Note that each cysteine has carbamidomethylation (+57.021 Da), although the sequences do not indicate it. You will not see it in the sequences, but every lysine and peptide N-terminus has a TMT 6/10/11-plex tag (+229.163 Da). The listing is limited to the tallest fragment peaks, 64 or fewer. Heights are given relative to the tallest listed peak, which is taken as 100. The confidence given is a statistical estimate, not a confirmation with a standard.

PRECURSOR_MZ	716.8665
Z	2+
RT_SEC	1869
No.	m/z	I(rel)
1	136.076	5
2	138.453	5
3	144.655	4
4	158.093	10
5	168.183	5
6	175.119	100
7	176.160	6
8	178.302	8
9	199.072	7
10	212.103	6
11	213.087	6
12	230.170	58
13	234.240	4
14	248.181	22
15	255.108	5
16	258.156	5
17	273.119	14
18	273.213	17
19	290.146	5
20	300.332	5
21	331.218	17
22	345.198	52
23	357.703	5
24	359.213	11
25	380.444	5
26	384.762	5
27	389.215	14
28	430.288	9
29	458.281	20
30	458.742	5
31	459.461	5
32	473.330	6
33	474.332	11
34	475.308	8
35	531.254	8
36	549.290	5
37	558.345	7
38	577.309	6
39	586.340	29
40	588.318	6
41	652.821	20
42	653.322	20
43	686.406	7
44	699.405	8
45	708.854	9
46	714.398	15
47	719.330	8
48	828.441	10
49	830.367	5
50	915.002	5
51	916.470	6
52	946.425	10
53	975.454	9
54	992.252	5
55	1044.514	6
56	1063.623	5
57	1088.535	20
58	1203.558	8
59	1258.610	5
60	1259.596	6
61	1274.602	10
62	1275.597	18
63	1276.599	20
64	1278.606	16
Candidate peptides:
1. DLQQNSEVDR - 99%
Formula: C55[13C]4H98N17[15N]O23 | Bond coverage: 8 of 9 | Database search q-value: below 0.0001 | Source protein: Receptor-type tyrosine-protein phosphatase N2 (Ptprn2, P80560) | Location: 306-315 | Organism: Mus musculus | Precursor neutral mass: 1431.718 Da | Stretches of unproven order: S6-E7
Marked peaks: y1+ 175.12, whole tag 230.17, b1+ 345.20, b3+ 586.34, b2+ 458.28, y9+ 1088.54, b4+ 714.40, y3+ 389.22, y2-NH3+ 273.12, b5+ 828.44, y1-NH3+ 158.09, a2+ 430.29, y8+ 975.45, y6+ 719.33, a4+ 686.41, a3+ 558.35, b7+ 1044.51, y2+ 290.15, y7-NH3+ 830.37, b9+ 1258.61

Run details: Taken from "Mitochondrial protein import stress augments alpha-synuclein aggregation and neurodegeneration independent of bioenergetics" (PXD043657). The sample was sourced from Mus musculus. Conditions of this sample: material: spinal cord, Triton X-100 insoluble fraction; extract: 0.5% Triton X-100 insoluble fraction. Protease for the digest: trypsin. The mass spectrometer used for acquisition was Orbitrap Fusion Lumos.